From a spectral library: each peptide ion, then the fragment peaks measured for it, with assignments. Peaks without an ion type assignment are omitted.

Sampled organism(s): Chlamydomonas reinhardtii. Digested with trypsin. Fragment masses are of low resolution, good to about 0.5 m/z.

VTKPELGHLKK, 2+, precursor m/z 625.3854
409.1|0.17 = b4-NH3+; 525.2|0.84 = y4+; 525.8|0.44 = y9++; 575.9|0.16 = y10++; 616.5|0.36 = prec-H2O++;
695.3|0.17 = y6+; 921.5|1.00 = y8+; 922.5|0.39 = y8+ iso1; 975.5|0.15 = b9+; 1103.7|0.24 = b10+
Match confidence: secure, 98%

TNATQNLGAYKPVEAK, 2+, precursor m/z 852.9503
329.2|0.09 = y3-H2O+; 525.3|0.10 = y5-H2O+; 543.3|0.89 = y5+; 544.4|0.15 = y5+ iso1; 630.5|0.09 = b6+ or b12++;
671.5|0.36 = y6+; 672.5|0.13 = y6+ iso1; 725.4|0.08 = b7-H2O+; 726.4|0.18 = b7-NH3+; 727.5|0.09 = b7-NH3+ iso1;
743.5|0.23 = b7+; 744.5|0.12 = b7+ iso1; 745.4|0.32 = y14++; 783.4|0.09 = b8-NH3+; 800.4|0.11 = b8+;
802.5|0.11 = y15++; 816.5|0.14 = y7-H2O+; 817.6|0.09 = y7-H2O+ iso1; 834.5|0.62 = y7+; 905.5|0.16 = y8+;
962.6|1.00 = y9+; 963.6|0.36 = y9+ iso1; 1016.6|0.14 = b10-H2O+; 1017.6|0.20 = b10-NH3+; 1034.5|0.32 = b10+;
1075.7|0.26 = y10+; 1076.6|0.15 = y10+ iso1; 1162.7|0.10 = b11+; 1189.7|0.33 = y11+; 1190.8|0.16 = y11+ iso1;
1317.8|0.12 = y12+; 1487.8|0.25 = b14+; 1488.9|0.14 = b14+ iso1
Match confidence: secure, 99%

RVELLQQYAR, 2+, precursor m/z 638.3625
357.3|0.19 = a3+; 385.3|0.61 = b3+; 392.2|0.18 = y3-NH3+; 498.3|0.33 = b4+; 611.4|0.66 = b5+;
612.4|0.22 = b5+ iso1; 665.4|0.25 = y5+; 739.5|0.52 = b6+; 740.5|0.23 = b6+ iso1; 778.4|0.36 = y6+;
867.5|0.79 = b7+; 868.5|0.35 = b7+ iso1; 891.6|1.00 = y7+; 892.6|0.46 = y7+ iso1; 1020.7|0.54 = y8+;
1021.6|0.33 = y8+ iso1; 1030.7|0.40 = b8+; 1073.7|0.32 = a9+; 1101.7|0.79 = b9+; 1119.7|0.71 = y9+;
1120.7|0.36 = y9+ iso1
Match confidence: secure, 99%